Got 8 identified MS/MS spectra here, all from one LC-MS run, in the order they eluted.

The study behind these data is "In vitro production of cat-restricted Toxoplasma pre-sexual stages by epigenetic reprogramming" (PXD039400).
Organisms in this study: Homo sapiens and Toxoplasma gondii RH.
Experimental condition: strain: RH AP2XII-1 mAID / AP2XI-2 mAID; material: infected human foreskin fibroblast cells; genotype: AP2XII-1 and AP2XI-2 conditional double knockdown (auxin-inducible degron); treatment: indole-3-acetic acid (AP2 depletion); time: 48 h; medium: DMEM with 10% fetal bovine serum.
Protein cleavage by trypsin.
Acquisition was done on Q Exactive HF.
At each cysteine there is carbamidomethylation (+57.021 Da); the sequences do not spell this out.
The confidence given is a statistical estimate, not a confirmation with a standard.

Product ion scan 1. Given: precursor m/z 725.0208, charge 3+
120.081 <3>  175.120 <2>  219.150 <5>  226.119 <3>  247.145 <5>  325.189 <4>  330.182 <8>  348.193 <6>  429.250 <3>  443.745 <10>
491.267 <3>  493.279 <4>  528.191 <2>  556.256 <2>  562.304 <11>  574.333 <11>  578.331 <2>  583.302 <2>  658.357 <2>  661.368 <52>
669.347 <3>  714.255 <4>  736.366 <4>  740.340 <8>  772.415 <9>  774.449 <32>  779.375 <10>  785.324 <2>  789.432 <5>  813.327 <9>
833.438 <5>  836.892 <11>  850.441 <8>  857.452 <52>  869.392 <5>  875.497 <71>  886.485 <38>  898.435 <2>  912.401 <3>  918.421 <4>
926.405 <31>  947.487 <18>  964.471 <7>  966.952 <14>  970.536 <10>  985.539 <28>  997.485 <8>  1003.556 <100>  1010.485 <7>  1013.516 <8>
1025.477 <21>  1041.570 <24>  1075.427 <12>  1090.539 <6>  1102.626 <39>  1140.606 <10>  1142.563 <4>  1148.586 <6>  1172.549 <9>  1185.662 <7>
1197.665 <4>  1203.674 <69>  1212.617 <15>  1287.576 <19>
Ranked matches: {"VITCHEEGVFDPQVACIAK": "99%"}
Interpreted peaks: 120.081 imm. F | 325.189 int PQV | 443.745 y8^2 | 491.267 y4 | 528.191 int TCHE | 556.256 int PQVAC | 562.304 y5 | 661.368 y6 | 740.340 b6 | 772.415 y7-17 | 789.432 y7 | 869.392 b7 | 886.485 y8 | 926.405 b8 | 997.485 a9 | 1025.477 b9 | 1148.586 y10 | 1172.549 b10 | 1287.576 b11
Likely interfering peptide: FVTVQTISGTGALR/2 at m/z 725.41, with 175.120 y1 | 247.145 b2 | 348.193 b3 | 574.333 y6 | 774.449 y8 | 875.497 y9 | 1003.556 y10 | 1102.626 y11 | 1203.674 y12

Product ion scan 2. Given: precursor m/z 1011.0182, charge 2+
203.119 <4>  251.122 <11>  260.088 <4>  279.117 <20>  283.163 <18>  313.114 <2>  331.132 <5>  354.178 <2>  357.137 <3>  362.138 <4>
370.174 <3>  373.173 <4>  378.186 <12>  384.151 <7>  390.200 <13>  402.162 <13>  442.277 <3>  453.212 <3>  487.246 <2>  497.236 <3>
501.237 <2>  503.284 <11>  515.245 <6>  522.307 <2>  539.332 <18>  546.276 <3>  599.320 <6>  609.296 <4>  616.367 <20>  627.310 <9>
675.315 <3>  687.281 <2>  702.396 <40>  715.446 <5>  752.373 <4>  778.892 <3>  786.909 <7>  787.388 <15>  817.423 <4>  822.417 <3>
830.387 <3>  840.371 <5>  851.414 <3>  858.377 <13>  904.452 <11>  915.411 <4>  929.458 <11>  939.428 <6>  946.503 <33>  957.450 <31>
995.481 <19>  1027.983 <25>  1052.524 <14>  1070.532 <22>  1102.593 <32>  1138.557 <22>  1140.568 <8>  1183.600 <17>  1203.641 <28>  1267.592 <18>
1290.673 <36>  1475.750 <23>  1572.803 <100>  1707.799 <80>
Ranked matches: {"FMVAPGQSTGVCAVLINEK": "99%"}
Interpreted peaks: 251.122 a2 | 279.117 b2 | 354.178 int APGQ | 370.174 int PGQS | 373.173 y3-17 | 378.186 b3 | 390.200 y3 | 503.284 y4 | 546.276 b5 | 616.367 y5 | 786.909 y15^2 | 822.417 y16^2 | 946.503 y8 | 1102.593 y10 | 1203.641 y11 | 1290.673 y12 | 1475.750 y14 | 1572.803 y15
Likely interfering peptide: SGDAAIVDM[Oxidation]VPGKPM[Oxidation]CVESFSDYPPLGR/3 at m/z 1009.80, with 260.088 b3 | 402.162 b5 | 442.277 y4 | 515.245 b6 | 539.332 y5 | 702.396 y6 | 817.423 y7 | 904.452 y8 | 1138.557 y10 | 1267.592 y11

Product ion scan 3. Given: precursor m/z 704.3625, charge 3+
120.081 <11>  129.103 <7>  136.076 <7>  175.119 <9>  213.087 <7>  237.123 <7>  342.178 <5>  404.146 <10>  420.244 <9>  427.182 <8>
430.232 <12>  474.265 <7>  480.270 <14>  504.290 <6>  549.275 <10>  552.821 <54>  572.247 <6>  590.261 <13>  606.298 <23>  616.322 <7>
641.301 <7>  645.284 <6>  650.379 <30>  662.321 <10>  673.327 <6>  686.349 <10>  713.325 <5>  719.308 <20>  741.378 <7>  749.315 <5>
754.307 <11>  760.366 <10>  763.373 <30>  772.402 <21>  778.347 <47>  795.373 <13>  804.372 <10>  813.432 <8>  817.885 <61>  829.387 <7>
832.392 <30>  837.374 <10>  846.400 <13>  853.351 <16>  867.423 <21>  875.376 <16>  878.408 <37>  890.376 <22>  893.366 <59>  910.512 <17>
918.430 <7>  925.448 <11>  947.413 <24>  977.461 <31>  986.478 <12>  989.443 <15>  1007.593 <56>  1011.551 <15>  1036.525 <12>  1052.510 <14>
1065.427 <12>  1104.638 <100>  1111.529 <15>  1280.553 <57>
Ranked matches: {"VGNASYGDGSVPPFLGLPHAR": "90%"}
Interpreted peaks: 120.081 imm. F | 129.103 a2 | 136.076 imm. Y | 175.119 y1 | 342.178 b4 | 480.270 y4 | 504.290 y9^2 | 552.821 y10^2 | 650.379 y6 | 890.376 b10-18 | 989.443 b11-18 | 1007.593 y9 | 1104.638 y10

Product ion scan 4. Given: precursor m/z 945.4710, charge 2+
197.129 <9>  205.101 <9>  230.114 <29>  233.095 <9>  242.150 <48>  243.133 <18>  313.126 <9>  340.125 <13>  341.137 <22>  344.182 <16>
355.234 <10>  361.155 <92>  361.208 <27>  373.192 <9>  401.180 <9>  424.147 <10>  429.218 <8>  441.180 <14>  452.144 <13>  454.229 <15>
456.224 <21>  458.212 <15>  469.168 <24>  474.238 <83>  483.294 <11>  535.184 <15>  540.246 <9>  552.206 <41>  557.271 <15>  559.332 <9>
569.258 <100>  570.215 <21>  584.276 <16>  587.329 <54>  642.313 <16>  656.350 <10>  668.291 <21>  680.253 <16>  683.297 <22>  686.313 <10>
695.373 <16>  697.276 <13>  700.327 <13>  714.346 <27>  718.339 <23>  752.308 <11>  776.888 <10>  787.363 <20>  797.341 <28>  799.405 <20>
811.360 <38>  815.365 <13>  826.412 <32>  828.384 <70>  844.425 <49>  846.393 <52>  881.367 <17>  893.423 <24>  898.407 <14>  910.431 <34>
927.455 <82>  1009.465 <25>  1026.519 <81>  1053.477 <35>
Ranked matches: {"TMQLLQETVQGNGETQL": "99%"}
Interpreted peaks: 205.101 a2 | 230.114 int TQ | 233.095 b2 | 242.150 y2-18 | 243.133 y2-17 | 344.182 y3-17 | 355.234 int QLL | 361.155 b3 | 361.208 y3 | 373.192 int MQL | 456.224 b4-18 | 474.238 b4 | 483.294 int QLLQ | 559.332 a5 | 587.329 b5 | 700.327 y7-18 | 718.339 y7 | 826.412 b7-18 | 828.384 y8-18 | 844.425 b7 | 846.393 y8 | 927.455 b8-18

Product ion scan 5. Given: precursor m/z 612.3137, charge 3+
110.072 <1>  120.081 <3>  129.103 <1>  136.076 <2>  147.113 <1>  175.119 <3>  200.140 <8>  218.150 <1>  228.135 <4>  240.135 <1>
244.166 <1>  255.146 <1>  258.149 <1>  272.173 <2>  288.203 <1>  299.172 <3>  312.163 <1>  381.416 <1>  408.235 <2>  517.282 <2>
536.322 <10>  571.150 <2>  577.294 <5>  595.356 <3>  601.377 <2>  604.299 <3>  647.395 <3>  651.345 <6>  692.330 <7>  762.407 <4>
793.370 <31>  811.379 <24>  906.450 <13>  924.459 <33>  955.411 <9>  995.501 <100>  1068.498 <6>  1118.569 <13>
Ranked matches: {"VASEMIANLLTDSNSAAK": "90%"}
Interpreted peaks: 129.103 y1-18 | 147.113 y1 | 200.140 y2-18 | 218.150 y2 | 240.135 b3-18 | 258.149 b3 | 577.294 y6 | 692.330 y7 | 793.370 y8 | 906.450 y9
Likely interfering peptide: NIALCDFLTR/2 at m/z 611.82, with 175.119 y1 | 228.135 b2 | 299.172 b3 | 536.322 y4 | 651.345 y5 | 811.379 y6 | 924.459 y7 | 995.501 y8

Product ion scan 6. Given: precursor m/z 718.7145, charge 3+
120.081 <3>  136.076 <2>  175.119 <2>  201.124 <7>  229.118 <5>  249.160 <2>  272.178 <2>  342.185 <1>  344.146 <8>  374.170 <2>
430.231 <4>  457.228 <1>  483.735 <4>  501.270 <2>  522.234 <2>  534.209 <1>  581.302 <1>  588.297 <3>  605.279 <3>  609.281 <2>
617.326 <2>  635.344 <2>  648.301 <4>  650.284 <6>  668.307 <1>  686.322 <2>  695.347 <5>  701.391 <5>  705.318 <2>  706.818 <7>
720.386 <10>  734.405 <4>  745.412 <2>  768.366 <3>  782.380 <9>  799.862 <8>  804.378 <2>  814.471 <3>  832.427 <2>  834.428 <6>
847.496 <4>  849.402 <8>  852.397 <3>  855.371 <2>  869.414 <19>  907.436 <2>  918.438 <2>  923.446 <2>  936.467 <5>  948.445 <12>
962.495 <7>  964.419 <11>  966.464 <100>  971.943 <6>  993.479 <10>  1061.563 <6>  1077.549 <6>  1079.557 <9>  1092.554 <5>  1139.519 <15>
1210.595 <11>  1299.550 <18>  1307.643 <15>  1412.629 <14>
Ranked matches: {"YLSTAVVLPMLPSSNTASFR": "99%"}
Interpreted peaks: 120.081 imm. F | 136.076 imm. Y | 175.119 y1 | 201.124 int LS | 249.160 a2 | 342.185 int LPM | 374.170 int SNTA | 483.735 y9^2 | 581.302 y5 | 617.326 b6-18 | 635.344 b6 | 695.347 y6 | 734.405 b7 | 782.380 y7 | 847.496 b8 | 869.414 y8 | 948.445 y9-18 | 966.464 y9 | 1079.557 y10 | 1210.595 y11 | 1307.643 y12
Likely interfering peptide: DLDLVWLCGTEKDFDEAK/3 at m/z 718.68, with 229.118 b2 | 344.146 b3 | 457.228 b4 | 1139.519 y10 | 1299.550 y11 | 1412.629 y12

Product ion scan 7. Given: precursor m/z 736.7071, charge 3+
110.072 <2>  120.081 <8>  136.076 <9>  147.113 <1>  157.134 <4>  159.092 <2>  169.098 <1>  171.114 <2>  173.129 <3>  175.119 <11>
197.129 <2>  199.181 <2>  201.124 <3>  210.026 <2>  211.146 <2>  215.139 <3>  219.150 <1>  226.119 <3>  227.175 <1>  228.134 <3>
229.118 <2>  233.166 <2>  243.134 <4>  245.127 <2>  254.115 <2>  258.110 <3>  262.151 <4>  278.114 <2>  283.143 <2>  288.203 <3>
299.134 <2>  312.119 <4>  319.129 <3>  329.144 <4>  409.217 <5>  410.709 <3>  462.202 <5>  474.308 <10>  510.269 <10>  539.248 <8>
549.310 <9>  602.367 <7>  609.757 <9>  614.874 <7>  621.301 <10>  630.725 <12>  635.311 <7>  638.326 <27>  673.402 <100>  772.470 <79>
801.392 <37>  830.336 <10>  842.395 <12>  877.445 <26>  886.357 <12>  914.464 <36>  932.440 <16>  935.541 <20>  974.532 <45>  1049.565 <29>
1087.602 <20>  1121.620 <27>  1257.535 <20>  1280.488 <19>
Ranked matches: {"EAEQVMLTDAANYVAQSVIR": "90%"}
Interpreted peaks: 136.076 imm. Y | 171.114 int VA | 175.119 y1 | 197.129 int LT-18 | 215.139 int LT | 228.134 int QV | 258.110 int EQ | 278.114 int NY | 288.203 y2 | 312.119 b3-18 | 474.308 y4 | 539.248 b5-18 | 602.367 y5 | 673.402 y6 | 772.470 y7 | 801.392 b7 | 935.541 y8 | 1049.565 y9

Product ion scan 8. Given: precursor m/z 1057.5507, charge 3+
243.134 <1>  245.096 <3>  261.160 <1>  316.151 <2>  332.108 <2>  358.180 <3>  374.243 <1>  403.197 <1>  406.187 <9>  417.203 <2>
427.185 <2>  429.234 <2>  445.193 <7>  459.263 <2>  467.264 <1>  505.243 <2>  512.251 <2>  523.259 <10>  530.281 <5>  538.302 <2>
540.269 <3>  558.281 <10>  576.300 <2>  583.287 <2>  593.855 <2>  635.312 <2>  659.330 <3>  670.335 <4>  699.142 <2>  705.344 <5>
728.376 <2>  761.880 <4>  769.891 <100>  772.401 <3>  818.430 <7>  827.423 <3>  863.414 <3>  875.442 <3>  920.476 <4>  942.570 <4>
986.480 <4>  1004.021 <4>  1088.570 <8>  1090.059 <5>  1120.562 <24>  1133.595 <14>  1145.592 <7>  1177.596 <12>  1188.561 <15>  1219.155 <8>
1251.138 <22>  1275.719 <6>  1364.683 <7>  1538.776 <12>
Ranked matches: {"IESDLIFLGLVGLM[Oxidation]DPPRPEVSAAIDACR": "90%"}
Interpreted peaks: 243.134 b2 | 261.160 int IF | 316.151 int SDL | 332.108 int ESD | 374.243 int LIF | 406.187 y3 | 427.185 b4-18 | 429.234 int SDLI | 445.193 b4 | 530.281 a5 | 540.269 b5-18 | 558.281 b5 | 769.891 y14^2 | 818.430 b7 | 1088.570 y21-64^2 | 1120.562 y21^2 | 1188.561 y11 | 1538.776 y14